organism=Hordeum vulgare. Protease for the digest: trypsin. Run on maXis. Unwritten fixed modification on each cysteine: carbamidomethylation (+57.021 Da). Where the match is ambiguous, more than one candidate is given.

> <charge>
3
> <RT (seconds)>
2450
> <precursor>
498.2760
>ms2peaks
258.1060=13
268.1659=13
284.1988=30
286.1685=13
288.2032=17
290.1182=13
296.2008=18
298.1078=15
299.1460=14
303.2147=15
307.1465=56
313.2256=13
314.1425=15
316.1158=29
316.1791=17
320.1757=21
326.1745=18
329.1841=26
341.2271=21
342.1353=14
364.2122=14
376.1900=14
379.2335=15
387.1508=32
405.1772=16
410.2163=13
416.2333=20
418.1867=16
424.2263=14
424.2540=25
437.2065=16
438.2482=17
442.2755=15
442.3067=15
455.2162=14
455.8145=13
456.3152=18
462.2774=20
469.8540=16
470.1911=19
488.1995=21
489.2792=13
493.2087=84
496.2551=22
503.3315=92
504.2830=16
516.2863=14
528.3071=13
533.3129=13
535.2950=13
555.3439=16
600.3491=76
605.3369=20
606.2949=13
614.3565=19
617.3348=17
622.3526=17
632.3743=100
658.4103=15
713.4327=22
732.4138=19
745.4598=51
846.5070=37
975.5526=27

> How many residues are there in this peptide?
Peptide length = 13 residues.

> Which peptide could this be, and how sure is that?
LFAGEETLESLRK
P(correct): 0.99
Alternatives: none

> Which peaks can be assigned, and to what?
mz,ion
303.2147,y_2
316.1158,int(GEE)
387.1508,int(AGEE)
405.1772,int(FAGE)
503.3315,y_4
632.3743,y_5
745.4598,y_6
846.5070,y_7
975.5526,y_8

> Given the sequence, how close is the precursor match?
Compared with the calculated m/z (498.2717), the error amounts to +8.6 ppm.